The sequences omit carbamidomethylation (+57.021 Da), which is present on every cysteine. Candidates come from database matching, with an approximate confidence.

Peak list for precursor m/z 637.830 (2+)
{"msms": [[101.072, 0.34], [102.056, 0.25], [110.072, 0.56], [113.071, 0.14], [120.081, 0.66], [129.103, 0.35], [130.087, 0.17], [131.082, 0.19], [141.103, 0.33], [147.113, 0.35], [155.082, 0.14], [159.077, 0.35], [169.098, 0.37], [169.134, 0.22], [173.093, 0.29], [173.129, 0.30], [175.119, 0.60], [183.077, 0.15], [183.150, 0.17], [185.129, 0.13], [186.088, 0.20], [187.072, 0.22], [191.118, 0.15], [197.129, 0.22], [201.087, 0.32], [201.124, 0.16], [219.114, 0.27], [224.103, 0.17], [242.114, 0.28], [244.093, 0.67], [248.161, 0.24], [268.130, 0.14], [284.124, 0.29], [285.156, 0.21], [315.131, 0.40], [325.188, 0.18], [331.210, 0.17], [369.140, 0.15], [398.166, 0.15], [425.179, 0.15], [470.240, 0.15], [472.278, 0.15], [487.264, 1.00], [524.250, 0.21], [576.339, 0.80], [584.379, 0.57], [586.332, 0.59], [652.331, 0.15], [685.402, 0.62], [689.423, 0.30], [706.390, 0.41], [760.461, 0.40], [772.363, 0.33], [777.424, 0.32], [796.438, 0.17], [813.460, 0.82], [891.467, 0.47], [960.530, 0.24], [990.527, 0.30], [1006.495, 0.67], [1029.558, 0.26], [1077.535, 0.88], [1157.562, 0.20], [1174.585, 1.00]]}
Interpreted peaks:
147.11 → y(1) +K
248.16 → y(2) +T
576.34 → y(5) +SQI
689.42 → y(6) +I
760.46 → y(7) +A
201.09 → b(2) +EA
129.10 → y(1)-18
130.09 → y(1)-17
472.28 → y(4)-17
183.08 → b(2)-18
369.14 → b(4)-18
102.06 → a(1)
173.09 → a(2)
101.07 → Imm-Q
Call: EAADQAISQITK (highly likely, 95%)
Chemical formula: C53H91N15O21 | Theoretical neutral mass: 1273.6514 Da | Matched intensity: 19% | Backbone bonds with an ion: 6 of 11 | From protein: (S)-3-amino-2-methylpropionate transaminase (gabT, A0ABY3YZA6) | Residues: 208-219
Likely co-fragmented peptide: AGDAFQVVPSQR, 2+, precursor 637.83. Ions: y(1) 175.12, b(3) 244.09, b(4) 315.13, y(4) 487.26, y(5) 586.33, y(6) 685.40, y(7) 813.46, y(8) 960.53

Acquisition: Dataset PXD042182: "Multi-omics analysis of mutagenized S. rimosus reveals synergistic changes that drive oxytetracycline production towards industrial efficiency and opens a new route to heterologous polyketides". The sample was prepared from Streptomyces rimosus subsp. rimosus. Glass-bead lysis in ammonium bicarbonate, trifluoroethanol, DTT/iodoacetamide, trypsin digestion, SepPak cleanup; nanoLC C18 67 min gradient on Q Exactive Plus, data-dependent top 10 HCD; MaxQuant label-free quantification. Sample conditions: material: cells. Protease used: trypsin. Fragment peaks have been charge-reduced to 1+ wherever their charge could be determined.